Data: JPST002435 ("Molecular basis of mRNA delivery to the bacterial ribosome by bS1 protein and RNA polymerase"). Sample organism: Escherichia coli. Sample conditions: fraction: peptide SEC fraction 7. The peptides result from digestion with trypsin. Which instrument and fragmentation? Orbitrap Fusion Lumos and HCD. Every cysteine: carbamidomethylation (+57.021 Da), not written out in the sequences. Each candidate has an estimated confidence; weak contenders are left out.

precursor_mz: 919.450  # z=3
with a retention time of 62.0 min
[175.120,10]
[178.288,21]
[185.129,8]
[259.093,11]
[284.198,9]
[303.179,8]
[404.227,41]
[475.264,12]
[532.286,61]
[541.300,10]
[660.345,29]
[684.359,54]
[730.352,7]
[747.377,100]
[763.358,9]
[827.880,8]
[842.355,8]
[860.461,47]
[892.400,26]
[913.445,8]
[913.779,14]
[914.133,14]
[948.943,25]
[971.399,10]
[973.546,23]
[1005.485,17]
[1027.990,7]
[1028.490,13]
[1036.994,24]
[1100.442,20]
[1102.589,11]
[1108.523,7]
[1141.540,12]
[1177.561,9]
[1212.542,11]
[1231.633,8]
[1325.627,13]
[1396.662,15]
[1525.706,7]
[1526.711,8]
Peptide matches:
#1 ALVEQE[Methyl]PSDNDLAEEELLSQGATQR (fairly high)
PTMs: methylation on E6; Molecular formula: C114H186N32O47; Calculated monoisotopic mass: 2755.3148 Da; Bond coverage: 18 of 24; Species: Escherichia coli; Measured neutral mass: 2755.328 Da
Assigned peaks: y1 (175.120); y2 (303.179); y3 (404.227); y4 (475.264); y5 (532.286); y6 (660.345); y7 (747.377); y8 (860.461); y9 (973.546); y10 (1102.589); y11 (1231.633); y19^2 (1036.994); y20^2 (1108.523); b2 (185.129); b3 (284.198); b5 (541.300); b6 (684.359); b11 (1212.542); b12 (1325.627); b13 (1396.662); b14 (1525.706); y7-NH3 (730.352); y19-H2O^2 (1027.990); y19-NH3^2 (1028.490); precursor-H2O^3 (913.445); precursor-NH3^3 (913.779); internal-EE (259.093); b14 M+1 (1526.711)